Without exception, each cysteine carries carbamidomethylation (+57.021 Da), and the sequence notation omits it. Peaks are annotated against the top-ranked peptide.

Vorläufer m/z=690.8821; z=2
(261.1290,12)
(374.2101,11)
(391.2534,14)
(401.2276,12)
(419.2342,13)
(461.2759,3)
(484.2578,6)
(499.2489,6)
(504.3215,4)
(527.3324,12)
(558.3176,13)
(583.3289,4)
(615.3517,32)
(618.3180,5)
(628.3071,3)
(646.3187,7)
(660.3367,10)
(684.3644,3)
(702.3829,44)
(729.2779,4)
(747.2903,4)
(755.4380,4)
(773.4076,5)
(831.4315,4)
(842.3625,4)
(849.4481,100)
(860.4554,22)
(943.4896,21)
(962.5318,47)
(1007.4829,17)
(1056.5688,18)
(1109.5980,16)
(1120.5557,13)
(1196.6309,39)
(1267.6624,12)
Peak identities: 419.2342 = b4, 461.2759 = y5, 558.3176 = y6, 615.3517 = y7, 684.3644 = y8-H2O, 702.3829 = y8, 831.4315 = y9-H2O, 849.4481 = y9, 962.5318 = y10, 1109.5980 = y11, 1196.6309 = y12, 1267.6624 = y13
Potential peptides:
1) IASFIFSGPTGVGK, very strong, 99%
Mods: none
Theoretical neutral mass: 1379.7449 Da
Bond coverage: 9 of 13
Cleavage: one end was not made by the enzyme

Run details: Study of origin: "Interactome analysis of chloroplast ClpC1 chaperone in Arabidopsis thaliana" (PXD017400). Sample organism: Arabidopsis thaliana. Protease for the digest: trypsin. Instrument used: Q Exactive.